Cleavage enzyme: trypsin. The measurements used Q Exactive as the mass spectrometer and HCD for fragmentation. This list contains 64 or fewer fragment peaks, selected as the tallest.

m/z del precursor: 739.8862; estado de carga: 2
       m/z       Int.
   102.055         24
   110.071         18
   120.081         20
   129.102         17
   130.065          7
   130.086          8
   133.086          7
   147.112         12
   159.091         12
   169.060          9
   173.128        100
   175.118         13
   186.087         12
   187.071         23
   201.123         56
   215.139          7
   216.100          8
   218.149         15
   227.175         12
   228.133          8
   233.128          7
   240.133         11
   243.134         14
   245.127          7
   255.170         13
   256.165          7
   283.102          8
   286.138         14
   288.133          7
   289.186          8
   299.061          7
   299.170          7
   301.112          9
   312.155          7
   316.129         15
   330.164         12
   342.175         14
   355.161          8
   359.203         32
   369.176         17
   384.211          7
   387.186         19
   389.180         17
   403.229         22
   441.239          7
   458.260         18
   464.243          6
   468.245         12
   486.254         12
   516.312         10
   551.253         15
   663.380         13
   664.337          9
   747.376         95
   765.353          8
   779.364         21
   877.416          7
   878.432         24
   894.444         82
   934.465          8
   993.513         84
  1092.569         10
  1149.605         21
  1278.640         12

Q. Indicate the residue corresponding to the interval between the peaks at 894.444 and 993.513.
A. gap=99.069; residue=valine (V); residue mass=99.068

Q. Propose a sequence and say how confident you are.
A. SLEGVVFPYQPSR (confidence 99%)

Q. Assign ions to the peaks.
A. 102.055 (imm. E), 120.081 (imm. F), 169.060 (internal-EG-H2O), 173.128 (a2), 175.118 (y1), 187.071 (internal-EG), 201.123 (b2), 215.139 (internal-LE-CO), 243.134 (internal-LE), 245.127 (y2-NH3), 256.165 (internal-GVV), 286.138 (internal-EGV), 312.155 (b3-H2O), 330.164 (b3), 342.175 (y3-NH3), 359.203 (y3), 369.176 (b4-H2O), 387.186 (b4), 389.180 (internal-PYQ), 403.229 (internal-GVVF), 458.260 (a5), 468.245 (b5-H2O), 486.254 (b5), 747.376 (y6), 877.416 (y7-NH3), 894.444 (y7), 993.513 (y8), 1149.605 (y10), 1278.640 (y11)

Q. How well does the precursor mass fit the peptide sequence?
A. Expected m/z 739.8855; deviation +0.9 ppm.

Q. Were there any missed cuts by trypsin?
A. No.

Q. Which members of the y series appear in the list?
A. y1, y3, y6, y7, y8, y10 and y11.

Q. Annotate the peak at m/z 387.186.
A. The identity of the m/z 387.186 peak is b4: the first 4 residues (SLEG), charge 1+.